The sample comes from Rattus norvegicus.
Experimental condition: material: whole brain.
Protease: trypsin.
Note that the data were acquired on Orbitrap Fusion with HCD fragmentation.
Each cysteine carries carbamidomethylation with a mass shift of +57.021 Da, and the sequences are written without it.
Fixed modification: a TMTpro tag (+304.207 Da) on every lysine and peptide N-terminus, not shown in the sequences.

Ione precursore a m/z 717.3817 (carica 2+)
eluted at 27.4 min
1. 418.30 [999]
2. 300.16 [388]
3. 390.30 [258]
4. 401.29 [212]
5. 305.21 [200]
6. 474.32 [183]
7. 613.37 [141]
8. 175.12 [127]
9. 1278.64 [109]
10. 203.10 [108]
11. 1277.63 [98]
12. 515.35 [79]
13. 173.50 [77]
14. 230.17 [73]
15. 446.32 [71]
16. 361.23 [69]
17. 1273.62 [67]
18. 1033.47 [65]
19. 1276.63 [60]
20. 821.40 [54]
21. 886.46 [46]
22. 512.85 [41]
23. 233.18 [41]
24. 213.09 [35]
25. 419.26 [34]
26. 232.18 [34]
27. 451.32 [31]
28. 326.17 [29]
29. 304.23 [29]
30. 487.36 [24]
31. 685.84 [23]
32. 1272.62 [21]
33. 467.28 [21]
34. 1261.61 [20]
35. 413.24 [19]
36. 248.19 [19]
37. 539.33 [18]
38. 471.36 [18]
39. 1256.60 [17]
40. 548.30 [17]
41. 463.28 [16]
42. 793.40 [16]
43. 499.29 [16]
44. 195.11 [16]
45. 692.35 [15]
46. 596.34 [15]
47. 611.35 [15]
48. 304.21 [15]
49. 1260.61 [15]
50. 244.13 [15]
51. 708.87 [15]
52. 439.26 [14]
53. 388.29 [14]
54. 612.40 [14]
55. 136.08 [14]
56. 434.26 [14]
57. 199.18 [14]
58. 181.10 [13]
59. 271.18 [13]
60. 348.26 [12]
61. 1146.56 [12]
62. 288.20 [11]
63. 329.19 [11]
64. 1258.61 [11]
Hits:
1. NEGSEPDLIR, 0.99
PTMs: only the fixed ones | Monoisotopic mass: 1432.7483 Da | Precursor error: +0.4 ppm | Intensity explained: 23% | Cleavages seen: 7 of 9 | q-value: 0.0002 | Precursor neutral mass: 1432.749 Da
Annotation:
1. 418.30 [999] unassigned
2. 300.16 [388] unassigned
3. 390.30 [258] unassigned
4. 401.29 [212] y3
5. 305.21 [200] tag ion
6. 474.32 [183] unassigned
7. 613.37 [141] y5
8. 175.12 [127] y1
9. 1278.64 [109] unassigned
10. 203.10 [108] unassigned
11. 1277.63 [98] unassigned
12. 515.35 [79] unassigned
13. 173.50 [77] unassigned
14. 230.17 [73] unassigned
15. 446.32 [71] unassigned
16. 361.23 [69] unassigned
17. 1273.62 [67] unassigned
18. 1033.47 [65] b7
19. 1276.63 [60] unassigned
20. 821.40 [54] b5
21. 886.46 [46] y8
22. 512.85 [41] unassigned
23. 233.18 [41] unassigned
24. 213.09 [35] unassigned
25. 419.26 [34] b1
26. 232.18 [34] unassigned
27. 451.32 [31] unassigned
28. 326.17 [29] unassigned
29. 304.23 [29] unassigned
30. 487.36 [24] unassigned
31. 685.84 [23] unassigned
32. 1272.62 [21] unassigned
33. 467.28 [21] unassigned
34. 1261.61 [20] unassigned
35. 413.24 [19] unassigned
36. 248.19 [19] unassigned
37. 539.33 [18] unassigned
38. 471.36 [18] unassigned
39. 1256.60 [17] unassigned
40. 548.30 [17] b2
41. 463.28 [16] unassigned
42. 793.40 [16] a5
43. 499.29 [16] y4-NH3
44. 195.11 [16] unassigned
45. 692.35 [15] b4
46. 596.34 [15] y5-NH3
47. 611.35 [15] unassigned
48. 304.21 [15] unassigned
49. 1260.61 [15] unassigned
50. 244.13 [15] unassigned
51. 708.87 [15] parent-NH3²⁺
52. 439.26 [14] unassigned
53. 388.29 [14] unassigned
54. 612.40 [14] unassigned
55. 136.08 [14] unassigned
56. 434.26 [14] unassigned
57. 199.18 [14] unassigned
58. 181.10 [13] unassigned
59. 271.18 [13] y2-NH3
60. 348.26 [12] unassigned
61. 1146.56 [12] b8
62. 288.20 [11] y2
63. 329.19 [11] unassigned
64. 1258.61 [11] unassigned